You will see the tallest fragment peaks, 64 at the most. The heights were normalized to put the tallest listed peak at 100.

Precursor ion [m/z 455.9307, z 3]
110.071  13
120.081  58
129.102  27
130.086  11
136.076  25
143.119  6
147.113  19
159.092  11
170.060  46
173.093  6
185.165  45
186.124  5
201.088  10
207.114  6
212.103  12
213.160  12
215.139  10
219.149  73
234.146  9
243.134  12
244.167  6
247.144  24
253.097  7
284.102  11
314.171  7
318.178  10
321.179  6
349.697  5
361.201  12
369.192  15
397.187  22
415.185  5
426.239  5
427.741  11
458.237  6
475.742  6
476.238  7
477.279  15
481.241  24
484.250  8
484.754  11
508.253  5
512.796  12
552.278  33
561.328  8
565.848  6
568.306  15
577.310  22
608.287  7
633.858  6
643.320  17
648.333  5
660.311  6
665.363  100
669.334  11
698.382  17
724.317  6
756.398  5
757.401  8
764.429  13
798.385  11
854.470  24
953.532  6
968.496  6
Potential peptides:
- VLEAVGVHDVLSK | 0.99
Modified residues: none
Calculated monoisotopic mass: 1364.7664 Da
Bond coverage: 9 of 12
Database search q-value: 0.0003
Source protein: Small ribosomal subunit protein uS5 (rpsE, F0RF09)
Location: 121-133
Taxon: Cellulophaga lytica
Fragment ions:
110.071  13 H immonium
120.081  58 unassigned
129.102  27 y1-H2O
130.086  11 y1-NH3
136.076  25 unassigned
143.119  6 unassigned
147.113  19 y1
159.092  11 unassigned
170.060  46 unassigned
173.093  6 unassigned
185.165  45 a2
186.124  5 unassigned
201.088  10 unassigned
207.114  6 unassigned
212.103  12 unassigned
213.160  12 b2
215.139  10 y4-NH3²⁺
219.149  73 unassigned
234.146  9 y2
243.134  12 unassigned
244.167  6 unassigned
247.144  24 unassigned
253.097  7 unassigned
284.102  11 unassigned
314.171  7 internal-LEA
318.178  10 unassigned
321.179  6 unassigned
349.697  5 y6²⁺
361.201  12 unassigned
369.192  15 unassigned
397.187  22 unassigned
415.185  5 unassigned
426.239  5 unassigned
427.741  11 y8²⁺
458.237  6 unassigned
475.742  6 unassigned
476.238  7 unassigned
477.279  15 y9²⁺
481.241  24 unassigned
484.250  8 unassigned
484.754  11 unassigned
508.253  5 unassigned
512.796  12 y10²⁺
552.278  33 unassigned
561.328  8 y5
565.848  6 unassigned
568.306  15 y11-H2O²⁺
577.310  22 y11²⁺
608.287  7 unassigned
633.858  6 y12²⁺
643.320  17 unassigned
648.333  5 unassigned
660.311  6 unassigned
665.363  100 unassigned
669.334  11 unassigned
698.382  17 y6
724.317  6 unassigned
756.398  5 unassigned
757.401  8 unassigned
764.429  13 unassigned
798.385  11 unassigned
854.470  24 y8
953.532  6 y9
968.496  6 unassigned

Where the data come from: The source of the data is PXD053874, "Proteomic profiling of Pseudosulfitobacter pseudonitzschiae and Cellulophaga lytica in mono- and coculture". Organisms in this study: Cellulophaga lytica and Pseudosulfitobacter pseudonitzschiae. Conditions of this sample: material: cells from agar colonies; medium: RMAR agar (1.2% agar). Enzyme used for proteolysis: trypsin. Acquired on Orbitrap Exploris 480 with HCD.